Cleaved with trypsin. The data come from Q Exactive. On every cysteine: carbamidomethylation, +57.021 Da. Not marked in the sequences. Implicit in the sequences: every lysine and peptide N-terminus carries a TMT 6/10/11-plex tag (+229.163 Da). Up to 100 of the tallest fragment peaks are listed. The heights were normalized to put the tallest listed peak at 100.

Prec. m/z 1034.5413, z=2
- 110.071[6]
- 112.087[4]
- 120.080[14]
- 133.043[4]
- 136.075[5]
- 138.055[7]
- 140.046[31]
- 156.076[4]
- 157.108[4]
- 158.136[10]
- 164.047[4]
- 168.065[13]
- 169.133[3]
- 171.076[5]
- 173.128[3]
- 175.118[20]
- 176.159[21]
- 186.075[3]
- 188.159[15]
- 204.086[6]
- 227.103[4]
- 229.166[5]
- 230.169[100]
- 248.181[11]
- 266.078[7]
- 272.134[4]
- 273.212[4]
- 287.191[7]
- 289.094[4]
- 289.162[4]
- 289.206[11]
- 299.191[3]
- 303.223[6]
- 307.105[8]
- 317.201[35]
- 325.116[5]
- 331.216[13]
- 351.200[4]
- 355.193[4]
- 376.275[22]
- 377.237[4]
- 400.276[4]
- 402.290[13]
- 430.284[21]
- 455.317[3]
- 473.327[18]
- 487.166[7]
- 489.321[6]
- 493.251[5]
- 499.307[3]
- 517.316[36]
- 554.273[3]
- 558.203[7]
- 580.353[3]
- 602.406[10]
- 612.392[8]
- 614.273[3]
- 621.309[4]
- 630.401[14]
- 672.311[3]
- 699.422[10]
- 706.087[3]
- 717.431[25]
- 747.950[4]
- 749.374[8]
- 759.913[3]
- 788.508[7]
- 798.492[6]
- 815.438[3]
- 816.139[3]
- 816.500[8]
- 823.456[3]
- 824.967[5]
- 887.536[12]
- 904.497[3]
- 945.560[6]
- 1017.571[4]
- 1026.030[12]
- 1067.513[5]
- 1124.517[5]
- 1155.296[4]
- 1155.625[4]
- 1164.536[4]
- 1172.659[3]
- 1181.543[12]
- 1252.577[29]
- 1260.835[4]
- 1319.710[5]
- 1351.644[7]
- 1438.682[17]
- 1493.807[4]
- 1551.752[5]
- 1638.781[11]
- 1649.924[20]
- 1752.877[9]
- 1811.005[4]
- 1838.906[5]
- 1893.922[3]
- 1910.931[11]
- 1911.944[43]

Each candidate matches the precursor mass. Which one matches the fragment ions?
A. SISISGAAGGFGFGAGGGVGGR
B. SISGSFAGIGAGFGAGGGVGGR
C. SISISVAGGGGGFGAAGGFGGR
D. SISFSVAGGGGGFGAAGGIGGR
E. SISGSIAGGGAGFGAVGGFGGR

Candidate C. b and y ion matches: 11 for A, 7 for B, 20 for C, 7 for D and 8 for E.

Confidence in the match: confident, 99%
Assignments:
mz,ion
112.087,Imm-R-NH3
120.080,Imm-F
157.108,y1-H2O
175.118,y1
230.169,cleaved tag
272.134,y3-NH3
289.162,y3
289.206,a1
317.201,b1
402.290,a2
430.284,b2
489.321,a3
493.251,y5
499.307,b3-H2O
517.316,b3
602.406,a4
612.392,b4-H2O
621.309,y7
630.401,b4
699.422,b5-H2O
717.431,b5
749.374,y9
788.508,a6
798.492,b6-H2O
816.500,b6
887.536,b7
1026.030,p-NH3^2
1124.517,y14
1181.543,y15
1252.577,y16
1319.710,b13
1351.644,y17
1438.682,y18
1551.752,y19
1638.781,y20